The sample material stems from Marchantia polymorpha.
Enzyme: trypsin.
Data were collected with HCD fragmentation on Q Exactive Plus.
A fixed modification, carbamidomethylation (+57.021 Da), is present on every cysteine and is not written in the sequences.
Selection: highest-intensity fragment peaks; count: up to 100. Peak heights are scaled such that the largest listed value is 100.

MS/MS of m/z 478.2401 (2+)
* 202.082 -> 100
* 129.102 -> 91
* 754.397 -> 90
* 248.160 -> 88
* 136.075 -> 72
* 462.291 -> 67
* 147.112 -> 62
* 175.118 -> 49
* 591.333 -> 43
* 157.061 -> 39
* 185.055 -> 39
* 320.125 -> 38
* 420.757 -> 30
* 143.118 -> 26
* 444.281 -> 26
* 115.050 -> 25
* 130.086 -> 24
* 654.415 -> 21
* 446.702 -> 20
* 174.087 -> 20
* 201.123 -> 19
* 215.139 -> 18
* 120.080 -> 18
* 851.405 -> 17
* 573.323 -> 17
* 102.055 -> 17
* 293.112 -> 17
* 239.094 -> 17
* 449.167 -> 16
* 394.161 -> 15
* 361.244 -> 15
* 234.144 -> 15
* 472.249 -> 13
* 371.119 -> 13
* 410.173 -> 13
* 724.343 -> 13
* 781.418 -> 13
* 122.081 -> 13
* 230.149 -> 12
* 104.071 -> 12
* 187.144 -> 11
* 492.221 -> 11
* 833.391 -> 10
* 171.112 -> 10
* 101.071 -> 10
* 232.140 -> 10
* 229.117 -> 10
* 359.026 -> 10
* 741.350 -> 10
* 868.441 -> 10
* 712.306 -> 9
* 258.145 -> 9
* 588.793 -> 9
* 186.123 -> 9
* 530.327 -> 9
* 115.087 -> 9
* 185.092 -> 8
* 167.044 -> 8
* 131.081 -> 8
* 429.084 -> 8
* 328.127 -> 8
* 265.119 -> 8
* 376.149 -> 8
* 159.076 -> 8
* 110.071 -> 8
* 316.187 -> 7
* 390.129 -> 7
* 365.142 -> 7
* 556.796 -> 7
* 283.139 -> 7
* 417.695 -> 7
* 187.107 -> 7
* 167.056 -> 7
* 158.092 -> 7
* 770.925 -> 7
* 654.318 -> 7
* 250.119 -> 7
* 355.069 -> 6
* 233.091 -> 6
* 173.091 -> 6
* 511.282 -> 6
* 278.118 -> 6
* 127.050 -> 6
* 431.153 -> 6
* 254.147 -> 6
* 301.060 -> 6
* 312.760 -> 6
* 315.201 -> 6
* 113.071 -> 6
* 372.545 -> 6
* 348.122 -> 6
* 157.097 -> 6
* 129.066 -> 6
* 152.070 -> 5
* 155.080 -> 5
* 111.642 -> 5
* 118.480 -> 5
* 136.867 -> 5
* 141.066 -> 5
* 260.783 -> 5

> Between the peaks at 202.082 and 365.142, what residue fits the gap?
Delta = 163.060; match: tyrosine (Y) (residue mass 163.063).

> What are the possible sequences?
SNYETITK
Chance of being right: 0.99
Lower-ranked matches: nothing close

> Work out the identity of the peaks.
202.082: b2
129.102: y1-H2O
754.397: y6
248.160: y2
136.075: immonium Y
462.291: y4
147.112: y1
591.333: y5
185.055: b2-NH3
444.281: y4-H2O
130.086: y1-NH3
174.087: a2
215.139: int(TI)
851.405: y7-NH3
573.323: y5-H2O
102.055: immonium E
293.112: int(YE)
394.161: int(YET)
361.244: y3
230.149: y2-H2O
187.144: int(TI-CO)
868.441: y7
265.119: int(YE-CO)
376.149: int(YET-H2O)
316.187: int(TIT)
365.142: b3
348.122: b3-NH3

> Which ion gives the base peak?
At m/z 202.082 the ion is b2, which denotes the first 2 residues (SN), charge 1+.

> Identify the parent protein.
aconitate hydratase (AXG93_1409s1050, A0A176WHX0), residues 849 to 856.

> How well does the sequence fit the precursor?
That is an error of -0.2 ppm, since the calculated m/z is 478.2402.